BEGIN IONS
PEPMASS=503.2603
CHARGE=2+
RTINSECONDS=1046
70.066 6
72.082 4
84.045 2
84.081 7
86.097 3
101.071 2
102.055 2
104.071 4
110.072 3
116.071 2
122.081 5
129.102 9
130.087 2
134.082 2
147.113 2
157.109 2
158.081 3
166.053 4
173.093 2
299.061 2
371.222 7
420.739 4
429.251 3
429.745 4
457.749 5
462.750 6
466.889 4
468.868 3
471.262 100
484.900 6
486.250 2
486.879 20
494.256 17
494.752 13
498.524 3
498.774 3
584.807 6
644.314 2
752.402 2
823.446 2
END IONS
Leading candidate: REVERVAM[Oxidation] [0.60]
Observed mass: 1004.506 Da
Explained peaks: {"y1": 166.053, "b7(2+)": 420.739, "y2-CH4SO": 173.093, "b6-NH3": 752.402, "b7-NH3": 823.446, "parent-CH4SO(2+)": 471.262, "parent-H2O(2+)": 494.256, "parent-NH3(2+)": 494.752, "imm V": 72.082, "imm E-H2O": 84.045, "imm E": 102.055}

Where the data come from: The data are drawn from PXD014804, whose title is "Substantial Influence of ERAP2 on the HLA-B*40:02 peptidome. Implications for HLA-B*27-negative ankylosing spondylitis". Biological source: Homo sapiens. Conditions of this sample: strain: HMy2.C1R transfected with HLA-B*40:02; material: B lymphoblastoid cells; extract: HLA class I-bound peptides (W6/32 immunoaffinity, acid elution). The peptides were measured without protease digestion. Mass spectrometer: Q Exactive. Fragmentation method: HCD.